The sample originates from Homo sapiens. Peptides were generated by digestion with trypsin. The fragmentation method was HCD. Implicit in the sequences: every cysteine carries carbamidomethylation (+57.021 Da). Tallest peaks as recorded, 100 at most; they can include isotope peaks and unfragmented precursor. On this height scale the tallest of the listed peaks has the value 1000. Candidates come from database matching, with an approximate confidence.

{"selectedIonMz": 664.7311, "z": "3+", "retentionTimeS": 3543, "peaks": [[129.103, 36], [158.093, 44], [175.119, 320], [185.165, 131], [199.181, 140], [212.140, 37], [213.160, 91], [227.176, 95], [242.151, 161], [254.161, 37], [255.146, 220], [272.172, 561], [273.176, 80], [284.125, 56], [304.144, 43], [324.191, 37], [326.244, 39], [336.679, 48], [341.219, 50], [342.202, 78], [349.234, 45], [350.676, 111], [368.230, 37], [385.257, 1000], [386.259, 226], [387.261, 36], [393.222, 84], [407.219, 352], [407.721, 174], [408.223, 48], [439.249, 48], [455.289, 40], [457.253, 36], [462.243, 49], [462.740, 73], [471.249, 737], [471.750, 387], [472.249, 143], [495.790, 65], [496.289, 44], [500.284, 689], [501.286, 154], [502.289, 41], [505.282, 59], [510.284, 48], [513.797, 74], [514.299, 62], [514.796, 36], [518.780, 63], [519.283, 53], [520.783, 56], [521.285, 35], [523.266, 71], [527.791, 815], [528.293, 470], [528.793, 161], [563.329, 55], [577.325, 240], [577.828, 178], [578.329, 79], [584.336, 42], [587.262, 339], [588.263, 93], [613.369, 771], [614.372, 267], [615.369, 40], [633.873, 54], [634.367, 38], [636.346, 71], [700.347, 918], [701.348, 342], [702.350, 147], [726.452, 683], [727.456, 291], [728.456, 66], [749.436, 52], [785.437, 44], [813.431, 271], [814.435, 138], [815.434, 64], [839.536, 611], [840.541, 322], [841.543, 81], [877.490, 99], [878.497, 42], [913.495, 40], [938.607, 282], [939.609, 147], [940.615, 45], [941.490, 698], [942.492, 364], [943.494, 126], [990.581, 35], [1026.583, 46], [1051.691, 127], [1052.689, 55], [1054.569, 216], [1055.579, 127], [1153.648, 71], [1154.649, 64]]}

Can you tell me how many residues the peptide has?
Peptide length = 17 residues.

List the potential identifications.
M(+15.99)RPADLLQLVLLLDLPR
Posterior probability: 0.99
Alternative assignments: none

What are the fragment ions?
158.093 = y1-NH3 | 175.119 = y1 | 185.165 = internal LV-CO | 199.181 = internal LL-CO | 213.160 = internal LV | 227.176 = internal LL | 242.151 = internal LQ | 254.161 = y2-H2O | 255.146 = y2-NH3 | 272.172 = y2 | 273.176 = y2 iso1 | 284.125 = internal PAD | 304.144 = b2 | 326.244 = internal LVL | 341.219 = internal QLV | 342.202 = internal DLL | 350.676 = b6++ | 368.230 = y3-NH3 | 385.257 = y3 | 386.259 = y3 iso1 | 387.261 = y3 iso2 | 407.219 = b7++ | 407.721 = b7++ iso1 | 408.223 = b7++ iso2 | 455.289 = internal LLLD | 462.243 = b8-H2O++ | 462.740 = b8-NH3++ | 471.249 = b8++ | 471.750 = b8++ iso1 | 472.249 = b8++ iso2 | 500.284 = y4 | 501.286 = y4 iso1 | 502.289 = y4 iso2 | 518.780 = b9-H2O++ | 519.283 = b9-H2O++ iso1 | 523.266 = b5-CH4SO | 527.791 = b9++ | 528.293 = b9++ iso1 | 528.793 = b9++ iso2 | 577.325 = b10++ | 577.828 = b10++ iso1 | 578.329 = b10++ iso2 | 587.262 = b5 | 588.263 = b5 iso1 | 613.369 = y5 | 614.372 = y5 iso1 | 633.873 = b11++ | 636.346 = b6-CH4SO | 700.347 = b6 | 701.348 = b6 iso1 | 702.350 = b6 iso2 | 726.452 = y6 | 727.456 = y6 iso1 | 728.456 = y6 iso2 | 749.436 = b7-CH4SO | 785.437 = a7 | 813.431 = b7 | 814.435 = b7 iso1 | 815.434 = b7 iso2 | 839.536 = y7 | 840.541 = y7 iso1 | 841.543 = y7 iso2 | 877.490 = b8-CH4SO | 878.497 = b8-CH4SO iso1 | 913.495 = a8 | 938.607 = y8 | 939.609 = y8 iso1 | 940.615 = y8 iso2 | 941.490 = b8 | 942.492 = b8 iso1 | 943.494 = b8 iso2 | 990.581 = b9-CH4SO | 1026.583 = a9 | 1051.691 = y9 | 1052.689 = y9 iso1 | 1054.569 = b9 | 1055.579 = b9 iso1 | 1153.648 = b10 | 1154.649 = b10 iso1